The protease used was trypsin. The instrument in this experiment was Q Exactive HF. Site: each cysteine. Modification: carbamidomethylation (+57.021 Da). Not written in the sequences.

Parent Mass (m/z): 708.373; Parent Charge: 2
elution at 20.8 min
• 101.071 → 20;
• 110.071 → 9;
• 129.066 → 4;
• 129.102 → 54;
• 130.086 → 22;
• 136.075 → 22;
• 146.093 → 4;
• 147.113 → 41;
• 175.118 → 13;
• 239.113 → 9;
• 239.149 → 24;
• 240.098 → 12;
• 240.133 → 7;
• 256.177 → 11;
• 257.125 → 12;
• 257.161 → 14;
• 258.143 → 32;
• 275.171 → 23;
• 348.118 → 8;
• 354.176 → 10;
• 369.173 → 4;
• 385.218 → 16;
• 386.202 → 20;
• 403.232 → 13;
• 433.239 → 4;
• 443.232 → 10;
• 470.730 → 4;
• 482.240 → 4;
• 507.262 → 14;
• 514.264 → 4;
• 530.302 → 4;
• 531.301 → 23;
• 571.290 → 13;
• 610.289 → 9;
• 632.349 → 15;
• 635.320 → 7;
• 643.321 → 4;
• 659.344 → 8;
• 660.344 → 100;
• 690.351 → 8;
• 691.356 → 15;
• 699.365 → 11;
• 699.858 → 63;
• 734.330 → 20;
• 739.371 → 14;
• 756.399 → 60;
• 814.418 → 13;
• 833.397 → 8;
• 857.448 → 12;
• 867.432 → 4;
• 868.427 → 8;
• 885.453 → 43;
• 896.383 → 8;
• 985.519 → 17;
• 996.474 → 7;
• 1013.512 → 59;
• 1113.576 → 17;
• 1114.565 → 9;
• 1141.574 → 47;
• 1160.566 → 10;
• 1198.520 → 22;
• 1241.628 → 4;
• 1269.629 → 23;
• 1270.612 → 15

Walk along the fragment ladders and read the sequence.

The neutral mass calculated from the precursor m/z 708.373 and charge 2+ is 1414.731 Da.

Starting from water plus a proton (19.018), the y series reads from the C-terminus:
y1 147.113: +128.095 = K
y2 275.171: +128.058 = Q
y3 403.232: +128.061 = Q
y 659.344: +256.112 = a gap consistent with Q + Q
y 756.399: +97.055 = P
y 1160.566: +404.167 = residues left unassigned
From the last y ion to the intact peptide (MH+): 255.17 = a gap that fits R + V (order open)

b series from the N-terminal end, starting value H+ (1.007):
b2 256.177: +255.170 = a gap that fits R + V (order open)
b4 531.301: +275.124 = a gap that fits F + Q, or K + M(+15.99) (order open)
b5 660.344: +129.043 = E
b7 814.418: +154.074 = a gap that fits G + P (order open)
b8 885.453: +71.035 = A
b9 1013.512: +128.059 = Q
b10 1141.574: +128.062 = Q
b11 1269.629: +128.055 = Q
Beyond the last b ion, up to the whole peptide (MH+, less water): 128.10 = K

Between the cleavages of b 814.418 and y 659.344, by the precursor mass: 57.02 = G

Result: <gap 255.170><gap 275.124>EPGAQQQK, incomplete where a mass is shown.

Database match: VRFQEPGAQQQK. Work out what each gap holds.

255.170 = VR (calculated 255.170)
275.124 = FQ (calculated 275.127)
Peptide mass: 1414.732 Da (calculated).

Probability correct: 98%
Peak annotations: y1 at 147.11, y2 at 275.17, y3 at 403.23, y6 at 659.34, y7 at 756.40, y10 at 1160.57, b2 at 256.18, b4 at 531.30, b5 at 660.34, b7 at 814.42, b8 at 885.45, b8^2 at 443.23, b9 at 1013.51, b9^2 at 507.26, b10 at 1141.57, b10^2 at 571.29, b11 at 1269.63, b11^2 at 635.32, y1-H2O at 129.10, y1-NH3 at 130.09, y2-H2O at 257.16, y2-NH3 at 258.14, y3-H2O at 385.22, y3-NH3 at 386.20, y4-NH3 at 514.26, y7-NH3 at 739.37, b2-NH3 at 239.15, b5-NH3 at 643.32, b8-NH3 at 868.43, a5 at 632.35, a9 at 985.52, a10 at 1113.58, precursor-H2O^2 at 699.37, precursor-NH3^2 at 699.86, internal GA at 129.07, internal QQ at 257.13, internal PGAQ at 354.18, internal PGAQQQ at 610.29, immonium Q at 101.07